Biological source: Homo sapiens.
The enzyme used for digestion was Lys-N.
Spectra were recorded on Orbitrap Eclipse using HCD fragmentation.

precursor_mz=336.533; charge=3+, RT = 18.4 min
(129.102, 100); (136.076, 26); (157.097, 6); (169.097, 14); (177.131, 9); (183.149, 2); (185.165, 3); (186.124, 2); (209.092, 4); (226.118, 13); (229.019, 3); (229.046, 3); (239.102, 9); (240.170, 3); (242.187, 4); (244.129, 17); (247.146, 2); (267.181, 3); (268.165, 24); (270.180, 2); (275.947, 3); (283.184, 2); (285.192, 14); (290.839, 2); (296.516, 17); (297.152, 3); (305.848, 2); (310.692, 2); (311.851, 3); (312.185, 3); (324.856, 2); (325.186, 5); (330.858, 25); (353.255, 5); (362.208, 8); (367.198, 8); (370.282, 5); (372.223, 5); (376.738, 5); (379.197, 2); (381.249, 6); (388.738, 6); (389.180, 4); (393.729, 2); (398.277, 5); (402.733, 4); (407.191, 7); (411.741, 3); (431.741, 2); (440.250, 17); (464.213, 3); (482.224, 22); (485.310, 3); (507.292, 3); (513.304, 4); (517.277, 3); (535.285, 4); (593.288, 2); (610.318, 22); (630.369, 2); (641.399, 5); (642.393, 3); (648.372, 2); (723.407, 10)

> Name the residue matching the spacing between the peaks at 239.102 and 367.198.
Observed difference: 128.096. Matching residue: lysine (K). Residue mass: 128.095.

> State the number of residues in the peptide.
Peptide length = 9 residues.

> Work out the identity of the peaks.
- 239.102: y2
- 367.198: y3
- 482.224: y4
- 610.318: y5
- 723.407: y6
- 362.208: y6^2
- 411.741: y7^2
- 440.250: y8^2
- 186.124: b2
- 285.192: b3
- 398.277: b4
- 641.399: b6
- 464.213: y4-H2O
- 593.288: y5-NH3
- 297.152: y5-NH3^2
- 402.733: y7-H2O^2
- 431.741: y8-NH3^2
- 169.097: b2-NH3
- 267.181: b3-H2O
- 268.165: b3-NH3
- 381.249: b4-NH3
- 376.738: b7-NH3^2
- 370.282: a4
- 330.858: p-NH3^3
- 129.102: int(GV-CO)
- 157.097: int(GV)
- 242.187: int(IK)
- 244.129: int(KD)
- 270.180: int(GVI)
- 372.223: int(KDK)
- 407.191: int(DKY)
- 485.310: int(IKDK)
- 535.285: int(KDKY)
- 136.076: immonium Y

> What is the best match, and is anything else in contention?
KGVIKDKYG
Estimated probability: 0.99

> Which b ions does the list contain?
b2, b3, b4 and b6.

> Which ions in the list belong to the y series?
y2, y3, y4, y5, y6, y7 and y8.

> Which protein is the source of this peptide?
Gamma-enolase (ENO2, P09104), residues 193 to 201.

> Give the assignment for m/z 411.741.
At m/z 411.741: y7^2, corresponding to the last 7 residues (VIKDKYG), charge 2+.